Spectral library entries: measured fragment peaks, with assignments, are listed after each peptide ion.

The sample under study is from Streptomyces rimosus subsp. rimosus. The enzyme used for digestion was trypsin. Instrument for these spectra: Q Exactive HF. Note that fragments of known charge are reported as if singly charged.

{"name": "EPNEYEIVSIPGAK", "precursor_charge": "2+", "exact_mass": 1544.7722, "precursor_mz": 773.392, "MZ": [115.087,129.103,130.087,136.076,143.082,147.113,155.082,181.098,185.057,191.085,199.108,209.093,212.103,216.099,218.151,226.083,226.118,244.094,244.129,260.103,275.172,293.114,323.136,341.146,354.214,361.151,372.225,389.146,406.199,407.157,411.225,424.184,429.237,435.153,452.179,460.277,475.219,485.310,518.188,524.309,536.199,569.236,570.221,572.342,575.302,587.247,597.229,598.217,615.241,633.250,671.411,674.375,727.259,744.284,775.420,784.495,857.365,888.505,895.531,913.538,987.574,1076.600,1274.648,1319.677], "rel_int": [3,3,2,3,5,4,2,5,1,2,4,5,3,3,5,8,6,26,2,2,5,4,26,4,4,3,100,3,2,7,4,9,2,3,22,2,2,6,2,2,3,2,4,15,2,3,2,2,11,2,17,2,2,9,5,16,2,6,2,17,2,10,2,2], "assignment": ["","y1-H2O","y1-NH3","immonium Y","","y1","int(PG)","","","","a2","b2-H2O","int(PN)","int(NE-CO)","y2","int(NE-H2O)","int(PGA)","int(NE)","","","y3","int(EY)","b3-H2O","b3","y4-H2O","","y4","int(NEY-H2O)","int(YEI)","int(NEY)","","","int(EIVS)","","b4-H2O","","","y5","","","int(NEYE)","","","y6","","","","","b5-H2O","b5","y7","","","b6-H2O","","y8","b7-H2O","","y9-H2O","y9","","y10","","y12"]}
Chance of being right: 99%

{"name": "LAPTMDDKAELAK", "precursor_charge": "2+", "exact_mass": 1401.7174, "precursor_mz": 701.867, "MZ": [101.072,104.054,110.072,129.103,130.087,133.044,147.113,157.134,171.113,175.120,178.054,181.098,185.129,185.165,199.108,199.181,204.136,205.099,210.026,215.140,218.150,227.176,235.084,246.157,252.110,286.177,296.107,300.157,303.173,303.208,312.137,324.103,331.234,343.200,353.183,399.262,445.177,456.286,460.282,531.318,560.205,574.286,659.410,688.297,759.337,774.439,810.380,888.381,889.471,920.435,1001.463,1002.480,1020.506,1072.504,1076.452,1080.464,1121.555,1131.536,1152.640,1175.522,1185.557,1200.596,1218.607,1289.643], "rel_int": [2,2,3,9,5,3,11,11,11,8,14,4,7,2,12,4,2,2,2,2,10,5,3,5,4,5,9,2,2,2,2,2,3,2,4,4,3,2,2,3,3,3,5,2,2,5,2,3,10,5,5,2,23,8,3,7,30,8,6,3,3,8,100,11], "assignment": ["","immonium M","","y1-H2O","y1-NH3","","y1","a2","int(PT-CO)","","","int(PT-H2O)","b2","","int(PT)","","","","","","y2","","","","","","","","","","","","y3","","","","int(PTMD)","","y4","y5","int(PTMDD)","","y6","int(PTMDDK)","","y7","","","y8","","","","y9","b10","","","y10","","","","","y11-H2O","y11","y12"]}
Chance of being right: 99%

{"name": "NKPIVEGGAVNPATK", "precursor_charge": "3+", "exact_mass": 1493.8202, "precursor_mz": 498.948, "MZ": [110.072,115.087,127.087,129.103,130.087,136.076,138.055,143.082,143.118,147.113,155.082,158.093,169.098,171.113,175.120,183.150,191.087,201.124,209.141,211.144,214.119,237.135,242.151,243.147,248.161,253.167,255.146,264.175,270.192,272.173,286.139,301.187,312.166,341.197,388.231,404.226,416.251,442.255,444.257,453.280,466.241,470.295,481.263,502.262,513.275,517.309,527.284,530.295,543.325,552.356,570.302,629.361,680.386,683.385,686.382,746.377,757.421,760.373,777.399,782.446,814.441,853.488,859.444,1146.488], "rel_int": [100,18,10,47,9,23,9,25,12,14,7,11,10,10,46,13,10,14,35,11,32,25,7,9,8,13,19,39,11,12,12,8,9,12,12,9,38,9,19,22,7,69,21,13,8,9,8,26,11,8,29,18,14,35,8,7,8,43,13,8,19,13,11,8], "assignment": ["","","","y1-H2O","y1-NH3","","","","","y1","","","","","","","","","","","","","","b2","y2","","","","","","int(VEG)","y3-H2O","","b6(2+)","","","y4","","","b4","","","","","y5-NH3","","","y5","","b5","","y6","","y7-NH3","","","y8","","","","y9","","",""]}
Chance of being right: 99%

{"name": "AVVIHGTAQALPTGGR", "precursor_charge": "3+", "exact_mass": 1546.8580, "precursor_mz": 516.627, "MZ": [110.072,112.087,120.081,130.086,136.075,143.118,147.044,147.113,158.093,159.076,171.113,175.120,183.149,197.128,199.181,215.139,218.150,221.129,227.175,234.145,244.135,254.118,271.173,273.120,282.112,284.140,288.204,289.162,290.146,291.133,300.125,310.108,341.189,369.182,371.175,386.205,387.194,390.210,401.214,402.247,419.238,420.226,423.219,429.208,439.189,457.199,469.256,470.240,481.280,482.265,487.264,499.289,586.338,618.323,619.325,643.353,657.371,671.387,678.397,707.389,728.411,778.432,877.493,948.529], "rel_int": [11,4,16,5,5,11,37,7,9,4,11,100,4,5,11,4,7,8,5,4,13,4,7,30,19,7,8,5,7,4,4,17,20,5,4,8,5,8,4,5,6,4,7,5,8,66,4,6,5,4,88,32,4,4,4,4,6,5,5,6,6,4,20,18], "assignment": ["immonium H","immonium R-NH3","","","","a2","","","y1-NH3","int(GT)","b2","y1","","","","","","","","","y5(2+)","","","","","","","y3","","","","","","","","","","y4","","","","","","","","","y5-H2O","y5-NH3","","","y5","","","","","","","y7","b7","","","","b9","b10"]}
Chance of being right: 99%